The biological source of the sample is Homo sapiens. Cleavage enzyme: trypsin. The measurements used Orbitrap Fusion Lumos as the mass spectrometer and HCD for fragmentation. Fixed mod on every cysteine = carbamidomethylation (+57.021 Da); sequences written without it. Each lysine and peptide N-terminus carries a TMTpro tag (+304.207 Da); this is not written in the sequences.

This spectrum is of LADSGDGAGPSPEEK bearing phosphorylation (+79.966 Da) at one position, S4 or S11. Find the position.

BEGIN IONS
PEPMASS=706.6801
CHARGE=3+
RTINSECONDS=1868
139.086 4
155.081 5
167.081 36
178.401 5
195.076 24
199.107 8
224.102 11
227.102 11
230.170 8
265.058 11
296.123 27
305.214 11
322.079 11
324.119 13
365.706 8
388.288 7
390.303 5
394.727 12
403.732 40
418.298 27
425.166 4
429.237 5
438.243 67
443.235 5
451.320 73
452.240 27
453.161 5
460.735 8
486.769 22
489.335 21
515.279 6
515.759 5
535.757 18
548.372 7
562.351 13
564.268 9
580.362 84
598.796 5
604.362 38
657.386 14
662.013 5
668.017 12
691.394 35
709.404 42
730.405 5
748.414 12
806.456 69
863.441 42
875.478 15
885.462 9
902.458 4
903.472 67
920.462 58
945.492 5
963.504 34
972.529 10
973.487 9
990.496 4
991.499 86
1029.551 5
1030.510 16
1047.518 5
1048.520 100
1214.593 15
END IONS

The modified residue is S11: LADSGDGAGPS[Phospho]PEEK. Evidence: b7 at 920.462, b8 at 991.499 and b9 at 1048.520. Fits S11. Does not fit S4.

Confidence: 99%
Peak labels: 155.081: int(GP), 199.107: int(PE-CO), 227.102: int(PE), 265.058: int(PS[Phospho]), 305.214: intact tag, 322.079: int(GPS[Phospho]), 390.303: a1, 394.727: y4-H2O++, 403.732: y4++, 418.298: b1, 438.243: y5-H3PO4++, 451.320: y1, 486.769: y6-H3PO4++, 489.335: b2, 515.279: y7-H3PO4++, 535.757: y6++, 562.351: y2-H2O, 564.268: y7++, 580.362: y2, 604.362: b3, 691.394: b4, 709.404: y3, 730.405: b5-H2O, 748.414: b5, 806.456: y4, 863.441: b6, 875.478: y5-H3PO4, 902.458: b7-H2O, 920.462: b7, 963.504: a8, 972.529: y6-H3PO4, 973.487: b8-H2O, 991.499: b8, 1029.551: y7-H3PO4, 1030.510: b9-H2O, 1048.520: b9, 1214.593: b11-H3PO4